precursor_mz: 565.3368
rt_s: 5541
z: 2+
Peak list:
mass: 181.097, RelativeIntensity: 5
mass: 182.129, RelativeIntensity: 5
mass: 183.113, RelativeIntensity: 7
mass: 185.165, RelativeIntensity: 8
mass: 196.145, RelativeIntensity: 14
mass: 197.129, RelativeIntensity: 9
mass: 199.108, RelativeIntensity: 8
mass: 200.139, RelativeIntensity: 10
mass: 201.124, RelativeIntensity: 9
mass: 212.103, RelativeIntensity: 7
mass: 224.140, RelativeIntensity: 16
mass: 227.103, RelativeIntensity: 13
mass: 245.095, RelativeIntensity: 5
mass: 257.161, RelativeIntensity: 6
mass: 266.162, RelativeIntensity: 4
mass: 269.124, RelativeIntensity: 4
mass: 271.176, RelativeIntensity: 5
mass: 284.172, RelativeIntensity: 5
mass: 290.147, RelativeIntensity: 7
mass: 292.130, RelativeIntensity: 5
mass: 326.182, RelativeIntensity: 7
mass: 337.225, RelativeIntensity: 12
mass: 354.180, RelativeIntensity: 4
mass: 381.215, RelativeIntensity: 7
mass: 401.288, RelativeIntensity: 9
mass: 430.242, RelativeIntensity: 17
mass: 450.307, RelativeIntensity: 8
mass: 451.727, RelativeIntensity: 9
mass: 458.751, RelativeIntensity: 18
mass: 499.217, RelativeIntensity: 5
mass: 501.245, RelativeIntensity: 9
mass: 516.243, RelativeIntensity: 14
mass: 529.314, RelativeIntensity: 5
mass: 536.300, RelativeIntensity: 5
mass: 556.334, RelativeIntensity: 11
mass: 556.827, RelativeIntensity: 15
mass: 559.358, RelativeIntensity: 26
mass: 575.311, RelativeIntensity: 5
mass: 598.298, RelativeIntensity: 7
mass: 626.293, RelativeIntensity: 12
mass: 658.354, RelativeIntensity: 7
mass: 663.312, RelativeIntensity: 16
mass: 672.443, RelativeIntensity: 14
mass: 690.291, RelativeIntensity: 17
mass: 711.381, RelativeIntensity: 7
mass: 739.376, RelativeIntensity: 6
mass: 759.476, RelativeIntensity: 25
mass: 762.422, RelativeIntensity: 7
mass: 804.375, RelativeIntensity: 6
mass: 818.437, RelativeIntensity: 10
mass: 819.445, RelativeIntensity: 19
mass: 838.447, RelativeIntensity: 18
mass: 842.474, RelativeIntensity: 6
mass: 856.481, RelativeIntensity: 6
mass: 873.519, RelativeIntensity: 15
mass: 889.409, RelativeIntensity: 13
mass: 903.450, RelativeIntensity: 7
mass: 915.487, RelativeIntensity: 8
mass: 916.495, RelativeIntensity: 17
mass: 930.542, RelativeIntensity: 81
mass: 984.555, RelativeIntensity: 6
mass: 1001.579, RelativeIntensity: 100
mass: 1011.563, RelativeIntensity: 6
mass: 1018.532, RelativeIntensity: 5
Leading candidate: KAGNSLGTLLR (high, 99%)
PTMs: none | Molecular formula: C48H88N16O15 | Monoisotopic mass: 1128.6615 Da | Precursor mass error: -2.2 ppm | Matched intensity: 46% | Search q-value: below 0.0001 | Neutral mass: 1128.659 Da | Stretches of unproven order: G7-T8, L10-R11
Assigned peaks: 182.129 -> b2-H2O+; 183.113 -> b2-NH3+; 200.139 -> b2+; 201.124 -> SL internal; 257.161 -> b3+; 271.176 -> y2-NH3+; 354.180 -> b4-NH3+; 401.288 -> y3+; 556.334 -> precursor-H2O++; 556.827 -> precursor-NH3++; 559.358 -> y5+; 672.443 -> y6+; 711.381 -> b8-H2O+; 759.476 -> y7+; 842.474 -> b9+; 873.519 -> y8+; 930.542 -> y9+; 984.555 -> y10-NH3+; 1001.579 -> y10+

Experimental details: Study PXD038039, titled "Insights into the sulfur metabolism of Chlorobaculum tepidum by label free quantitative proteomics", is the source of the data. This sample is of Chlorobaculum tepidum TLS origin. Recorded for this sample: material: whole cell lysate; time: 40 hours post incubation. Proteolysis: trypsin. Dissociation method: HCD.